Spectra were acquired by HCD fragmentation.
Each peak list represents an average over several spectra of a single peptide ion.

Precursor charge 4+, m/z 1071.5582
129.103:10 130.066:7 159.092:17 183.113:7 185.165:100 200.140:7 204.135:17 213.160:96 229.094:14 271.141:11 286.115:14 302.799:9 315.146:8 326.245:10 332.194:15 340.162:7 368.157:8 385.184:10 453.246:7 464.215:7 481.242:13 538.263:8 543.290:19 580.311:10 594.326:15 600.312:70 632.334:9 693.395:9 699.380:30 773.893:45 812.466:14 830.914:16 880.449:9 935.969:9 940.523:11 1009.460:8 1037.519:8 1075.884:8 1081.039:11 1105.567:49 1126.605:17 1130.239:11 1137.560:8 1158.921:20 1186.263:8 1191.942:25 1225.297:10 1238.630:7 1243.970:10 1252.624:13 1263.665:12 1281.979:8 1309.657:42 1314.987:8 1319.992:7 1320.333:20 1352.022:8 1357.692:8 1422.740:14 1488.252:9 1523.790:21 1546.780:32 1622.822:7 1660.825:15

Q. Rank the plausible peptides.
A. IVLNNGVVSYNERPILNNLSWQVNPGEHWQIVGPNGAGK
Assignment confidence: almost certain, 99%

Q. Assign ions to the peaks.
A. 129.103 (y1-H2O), 159.092 (imm(W)), 185.165 (a2), 204.135 (y2), 213.160 (b2), 229.094 (int NN), 271.141 (int NGV), 286.115 (int NNG), 315.146 (int WQ), 326.245 (b3), 332.194 (y4), 340.162 (int PNGA), 385.184 (int NNGV), 464.215 (int VSYN), 543.290 (y6), 594.326 (b6-NH3), 600.312 (y7), 632.334 (y12++), 693.395 (b7-NH3), 699.380 (y8), 773.893 (y15++), 812.466 (y9), 830.914 (y16++), 880.449 (y17++), 935.969 (y18-NH3++), 940.523 (y10), 1037.519 (y19++), 1081.039 (y20++), 1126.605 (y11), 1158.921 (y31+++), 1191.942 (y32+++), 1243.970 (y34+++), 1263.665 (y12), 1281.979 (y35+++), 1319.992 (y36+++), 1320.333 (y36+++ M+1), 1357.692 (y37+++), 1546.780 (y15), 1660.825 (y16)

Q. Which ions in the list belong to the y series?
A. y2, y4, y6, y7, y8, y9, y10, y11, y12, y15, y16, y17, y19, y20, y31, y32, y34, y35, y36 and y37.

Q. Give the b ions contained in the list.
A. b2 and b3.

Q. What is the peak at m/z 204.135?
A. What appears at m/z 204.135 is y2, namely the last 2 residues (GK), charge 1+.

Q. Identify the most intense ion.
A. The ion at m/z 185.165 is a2, corresponding to the first 2 residues (IV), charge 1+, minus CO.